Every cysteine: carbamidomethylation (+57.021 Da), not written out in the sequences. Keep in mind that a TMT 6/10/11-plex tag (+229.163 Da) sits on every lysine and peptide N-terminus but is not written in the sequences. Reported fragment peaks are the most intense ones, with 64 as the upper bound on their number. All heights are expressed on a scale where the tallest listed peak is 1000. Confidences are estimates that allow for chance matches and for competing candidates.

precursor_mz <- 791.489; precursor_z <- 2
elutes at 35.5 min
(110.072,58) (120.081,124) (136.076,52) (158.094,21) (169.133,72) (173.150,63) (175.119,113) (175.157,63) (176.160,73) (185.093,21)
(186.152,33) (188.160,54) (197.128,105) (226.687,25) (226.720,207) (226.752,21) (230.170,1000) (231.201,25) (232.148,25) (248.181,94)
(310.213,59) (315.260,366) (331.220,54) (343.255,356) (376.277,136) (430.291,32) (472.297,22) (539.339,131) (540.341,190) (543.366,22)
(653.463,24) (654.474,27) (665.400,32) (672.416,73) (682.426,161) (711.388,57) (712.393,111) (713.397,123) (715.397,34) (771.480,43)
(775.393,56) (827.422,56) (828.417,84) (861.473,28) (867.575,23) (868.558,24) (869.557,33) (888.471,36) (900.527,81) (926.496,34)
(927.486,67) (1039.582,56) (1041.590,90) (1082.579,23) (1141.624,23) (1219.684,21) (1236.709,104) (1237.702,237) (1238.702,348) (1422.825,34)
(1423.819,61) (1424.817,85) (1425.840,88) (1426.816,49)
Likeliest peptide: TVIEVEPPSLLR, high, 90%
PTMs: only the fixed ones; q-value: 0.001
Ion assignments:
- 158.09: y1-17
- 175.12: y1
- 230.17: intact tag
- 331.22: b1
- 430.29: b2
- 543.37: b3
- 665.40: y6-17
- 672.42: b4
- 682.43: y6
- 771.48: b5
- 900.53: b6
- 1039.58: y9

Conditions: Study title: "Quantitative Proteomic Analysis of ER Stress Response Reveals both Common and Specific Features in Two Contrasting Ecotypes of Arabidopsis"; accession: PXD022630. The sample under study is from Arabidopsis thaliana. Proteolysis was carried out with trypsin. Fragmentation: HCD; instrument: Q Exactive.